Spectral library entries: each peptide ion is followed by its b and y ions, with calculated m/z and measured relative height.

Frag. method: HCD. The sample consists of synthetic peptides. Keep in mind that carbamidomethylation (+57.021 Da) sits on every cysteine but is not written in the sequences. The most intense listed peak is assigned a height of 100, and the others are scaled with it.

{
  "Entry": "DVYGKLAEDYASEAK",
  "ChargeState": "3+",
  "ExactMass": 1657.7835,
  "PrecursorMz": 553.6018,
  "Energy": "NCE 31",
  "peaks": [[147.11,16,"y1"],[215.10,37,"b2"],[218.15,27,"y2"],[347.19,3,"y3"],[434.22,27,"y4"],[505.26,35,"y5"],[612.81,21,"y11++"],[641.32,32,"y12++"],[668.33,23,"y6"],[676.37,3,"b6"],[722.85,100,"y13++"],[783.35,27,"y7"],[876.45,2,"b8"],[912.39,33,"y8"],[983.43,67,"y9"],[991.47,9,"b9"],[1096.52,51,"y10"]]
}

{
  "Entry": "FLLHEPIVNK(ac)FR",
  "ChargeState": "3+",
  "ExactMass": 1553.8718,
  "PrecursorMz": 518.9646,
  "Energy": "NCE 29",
  "peaks": [[175.12,5,"y1"],[246.65,1,"y3++"],[261.16,8,"b2"],[303.67,4,"y4++"],[320.68,2,"b5++"],[322.19,17,"y2"],[353.21,6,"y5++"],[369.20,11,"b6++"],[425.74,1,"b7++"],[458.27,3,"y7++"],[475.28,1,"b8++"],[492.29,20,"y3"],[511.30,6,"b4"],[591.32,7,"y9++"],[606.34,100,"y4"],[640.35,27,"b5"],[647.87,10,"y10++"],[704.41,6,"y11++"],[705.40,60,"y5"],[737.40,23,"b6"],[818.49,3,"y6"],[850.48,42,"b7"],[915.54,14,"y7"],[949.55,4,"b8"],[1044.58,6,"y8"],[1063.59,1,"b9"]]
}

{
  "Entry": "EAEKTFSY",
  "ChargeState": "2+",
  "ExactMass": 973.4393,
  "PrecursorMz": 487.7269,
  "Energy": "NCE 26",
  "peaks": [[182.08,100,"y1"],[201.09,6,"b2"],[269.11,53,"y2"],[517.23,4,"y4"],[645.32,17,"y5"],[706.34,6,"b6"],[774.37,22,"y6"],[793.37,10,"b7"],[845.40,7,"y7"]]
}

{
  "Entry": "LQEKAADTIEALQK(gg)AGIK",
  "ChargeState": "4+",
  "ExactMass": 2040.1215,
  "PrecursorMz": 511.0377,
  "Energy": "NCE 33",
  "peaks": [[147.11,44,"y1"],[159.11,6,"y3++"],[242.15,42,"b2"],[260.20,9,"y2"],[315.70,5,"y5++"],[317.22,38,"y3"],[321.18,4,"b6++"],[378.70,4,"b7++"],[379.73,9,"y6++"],[388.26,79,"y4"],[429.22,23,"b8++"],[436.27,17,"y7++"],[485.76,20,"b9++"],[499.29,8,"b4"],[536.31,8,"y9++"],[550.29,37,"b10++"],[570.32,9,"b5"],[585.80,9,"b11++"],[600.67,3,"y16+++"],[630.39,100,"y5"],[641.36,14,"b6"],[642.35,8,"b12++"],[643.35,7,"y17+++"],[756.39,19,"b7"],[758.45,85,"y6"],[857.44,64,"b8"],[871.54,35,"y7"],[942.57,31,"y8"],[970.52,19,"b9"],[1071.62,27,"y9"],[1099.56,9,"b10"],[1170.60,13,"b11"]]
}

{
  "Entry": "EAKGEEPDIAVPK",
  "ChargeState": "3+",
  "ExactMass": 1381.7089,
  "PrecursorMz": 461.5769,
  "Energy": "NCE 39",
  "peaks": [[147.11,26,"y1"],[244.17,100,"y2"],[343.23,8,"y3"],[370.22,4,"y7++"],[386.20,3,"b4"],[414.27,10,"y4"],[515.25,5,"b5"],[527.36,6,"y5"],[642.38,6,"y6"],[644.29,6,"b6"],[856.37,4,"b8"]]
}

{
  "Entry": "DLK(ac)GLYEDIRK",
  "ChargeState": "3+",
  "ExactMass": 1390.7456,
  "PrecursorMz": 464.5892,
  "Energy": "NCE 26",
  "peaks": [[147.11,2,"y1"],[208.65,4,"y3++"],[229.12,10,"b2"],[266.17,3,"y4++"],[303.21,3,"y2"],[330.69,2,"y5++"],[399.22,13,"b3"],[412.22,17,"y6++"],[416.30,13,"y3"],[456.25,4,"b4"],[468.76,7,"y7++"],[497.27,75,"y8++"],[531.32,12,"y4"],[569.33,3,"b5"],[582.32,100,"y9++"],[660.37,17,"y5"],[823.43,18,"y6"],[936.51,5,"y7"],[993.54,5,"y8"]]
}

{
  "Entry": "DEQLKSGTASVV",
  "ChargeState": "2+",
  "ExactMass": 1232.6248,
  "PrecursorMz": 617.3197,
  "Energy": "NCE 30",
  "peaks": [[118.09,30,"y1"],[217.15,62,"y2"],[245.08,100,"b2"],[304.19,9,"y3"],[373.14,89,"b3"],[486.22,44,"b4"],[509.25,24,"b10++"],[614.31,15,"b5"],[748.42,38,"y8"],[859.42,12,"b8"],[861.50,21,"y9"],[930.45,32,"b9"],[1017.48,71,"b10"]]
}

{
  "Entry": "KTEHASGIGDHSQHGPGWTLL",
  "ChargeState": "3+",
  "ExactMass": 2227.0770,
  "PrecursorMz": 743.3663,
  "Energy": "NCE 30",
  "peaks": [[132.10,33,"y1"],[230.15,12,"b2"],[245.19,91,"y2"],[346.23,12,"y3"],[359.19,21,"b3"],[496.25,33,"b4"],[498.74,6,"b10++"],[567.29,61,"b5"],[610.79,15,"b12++"],[654.32,15,"b6"],[674.82,21,"b13++"],[686.39,12,"y6"],[711.34,12,"b7"],[771.86,100,"b15++"],[820.38,12,"b16++"],[824.43,24,"b8"],[848.89,73,"b17++"],[880.47,15,"y8"],[881.45,12,"b9"],[935.45,18,"y18++"],[941.93,70,"b18++"],[992.46,51,"b19++"],[996.47,55,"b10"],[1049.00,15,"b20++"],[1050.50,12,"y20++"],[1095.56,12,"y10"],[1133.53,9,"b11"]]
}

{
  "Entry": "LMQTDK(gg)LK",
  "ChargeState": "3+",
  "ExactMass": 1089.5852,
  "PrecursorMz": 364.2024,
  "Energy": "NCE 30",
  "peaks": [[147.11,91,"y1"],[245.13,30,"b2"],[260.20,78,"y2"],[373.19,10,"b3"],[474.24,4,"b4"],[489.26,8,"y7++"],[502.33,56,"y3"],[617.36,50,"y4"],[718.41,100,"y5"],[846.47,19,"y6"]]
}

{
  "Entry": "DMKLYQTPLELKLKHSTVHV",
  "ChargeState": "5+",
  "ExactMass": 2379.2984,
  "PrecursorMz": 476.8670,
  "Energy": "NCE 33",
  "peaks": [[118.09,37,"y1"],[247.07,6,"b2"],[255.15,81,"y2"],[340.18,49,"y6++"],[354.21,10,"y3"],[375.17,14,"b3"],[387.91,6,"y10+++"],[390.19,5,"b6++"],[404.23,8,"y7++"],[455.26,10,"y4"],[460.77,7,"y8++"],[468.62,6,"y12+++"],[488.25,46,"b4"],[489.24,6,"b8++"],[500.97,100,"y13+++"],[524.82,17,"y9++"],[534.65,8,"y14+++"],[542.29,28,"y5"],[581.36,30,"y10++"],[645.88,43,"y11++"],[651.32,26,"b5"],[679.35,31,"y6"],[702.42,45,"y12++"],[750.95,25,"y13++"],[779.38,8,"b6"],[787.44,10,"b13++"],[807.45,14,"y7"],[920.53,13,"y8"]]
}

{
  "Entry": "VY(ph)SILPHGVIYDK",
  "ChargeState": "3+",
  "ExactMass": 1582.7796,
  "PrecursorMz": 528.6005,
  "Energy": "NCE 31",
  "peaks": [[147.11,33,"y1"],[262.14,25,"y2"],[343.11,57,"b2"],[416.22,37,"y7++"],[425.20,29,"y3"],[430.14,29,"b3"],[445.71,15,"b7++"],[464.75,49,"y8++"],[474.22,39,"b8++"],[521.29,22,"y9++"],[523.76,30,"b9++"],[538.29,21,"y4"],[543.22,42,"b4"],[580.30,11,"b10++"],[621.35,27,"y11++"],[637.36,4,"y5"],[656.31,28,"b5"],[694.38,68,"y6"],[719.34,3,"b12++"],[742.86,42,"y12++"],[753.36,4,"b6"],[831.44,28,"y7"],[928.49,100,"y8"],[947.44,3,"b8"],[1041.57,11,"y9"]]
}